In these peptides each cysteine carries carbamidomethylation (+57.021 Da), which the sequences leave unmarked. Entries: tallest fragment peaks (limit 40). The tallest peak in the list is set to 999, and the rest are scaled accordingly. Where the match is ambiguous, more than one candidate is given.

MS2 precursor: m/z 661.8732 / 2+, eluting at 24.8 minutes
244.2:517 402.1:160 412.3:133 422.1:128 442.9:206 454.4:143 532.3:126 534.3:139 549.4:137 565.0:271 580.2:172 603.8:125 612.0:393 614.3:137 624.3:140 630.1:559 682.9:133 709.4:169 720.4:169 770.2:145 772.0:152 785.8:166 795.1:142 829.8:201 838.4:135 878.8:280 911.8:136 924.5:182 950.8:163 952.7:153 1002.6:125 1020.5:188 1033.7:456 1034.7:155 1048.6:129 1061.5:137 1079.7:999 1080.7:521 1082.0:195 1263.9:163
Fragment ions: 244.2 (y2), 412.3 (b4), 614.3 (y5), 709.4 (b7), 838.4 (b8), 911.8 (y8), 1061.5 (b10-H2O), 1079.7 (b10), 1080.7 (b10+i)
Peptide call: RPASPIST(fo)IQPK (35%); something unlisted (65%)

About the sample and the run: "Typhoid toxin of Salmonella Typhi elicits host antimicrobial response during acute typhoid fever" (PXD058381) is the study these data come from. Organism(s): Homo sapiens. Sample conditions: material: blood plasma, immunodepleted of 14 abundant proteins. The proteins had been digested by trypsin. Note that the data were acquired on LTQ Orbitrap Elite with CID fragmentation. Fragment tolerance: 0.5 m/z.